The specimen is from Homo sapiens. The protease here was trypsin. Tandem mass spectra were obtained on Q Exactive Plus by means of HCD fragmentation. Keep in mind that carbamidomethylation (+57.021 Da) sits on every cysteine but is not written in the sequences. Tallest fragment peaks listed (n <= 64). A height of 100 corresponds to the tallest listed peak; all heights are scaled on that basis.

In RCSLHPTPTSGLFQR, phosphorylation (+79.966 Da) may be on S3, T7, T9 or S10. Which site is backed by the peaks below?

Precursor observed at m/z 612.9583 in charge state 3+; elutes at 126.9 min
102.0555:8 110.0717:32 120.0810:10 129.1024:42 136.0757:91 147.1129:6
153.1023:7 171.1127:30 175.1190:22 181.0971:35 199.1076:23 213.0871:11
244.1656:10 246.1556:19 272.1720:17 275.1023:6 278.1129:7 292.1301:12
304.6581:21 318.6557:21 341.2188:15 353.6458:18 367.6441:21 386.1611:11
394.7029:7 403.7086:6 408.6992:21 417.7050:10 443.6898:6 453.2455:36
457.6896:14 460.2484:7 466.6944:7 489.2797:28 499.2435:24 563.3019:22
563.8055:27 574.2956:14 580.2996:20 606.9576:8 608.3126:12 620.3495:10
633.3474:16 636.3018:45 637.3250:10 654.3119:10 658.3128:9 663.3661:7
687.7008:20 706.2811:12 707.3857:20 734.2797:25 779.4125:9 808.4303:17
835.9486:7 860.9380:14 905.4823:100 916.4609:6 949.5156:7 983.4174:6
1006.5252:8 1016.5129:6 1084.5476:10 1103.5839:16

So it is S3: RCS(+79.97)LHPTPTSGLFQR. Localization to S3 is in line with b5++ at 367.6441, b5 at 734.2797 and y10 at 1103.5839; localization to T7 is not. Modification at S3 explains y8++ at 453.2455, b5 at 734.2797 and y8 at 905.4823; modification at T9 does not. Judged by y8++ at 453.2455, b5 at 734.2797 and y8 at 905.4823, the fit is to S3 and not to S10.

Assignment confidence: 99%
Fragment assignments:
110.07 immonium H
120.08 immonium F
171.11 internal GL
175.12 y1
181.10 internal PT-H2O
199.11 internal PT
318.66 b5-H3PO4++
367.64 b5++
386.16 b3-H3PO4
417.71 b7-H3PO4++
453.25 y8++
457.69 b7-H2O++
466.69 b7++
499.24 b4-H3PO4
580.30 precursor-H3PO4+++
606.96 precursor-H2O+++
620.35 y5
636.30 b5-H3PO4
706.28 a5
707.39 y6
734.28 b5
808.43 y7
905.48 y8
1006.53 y9
1103.58 y10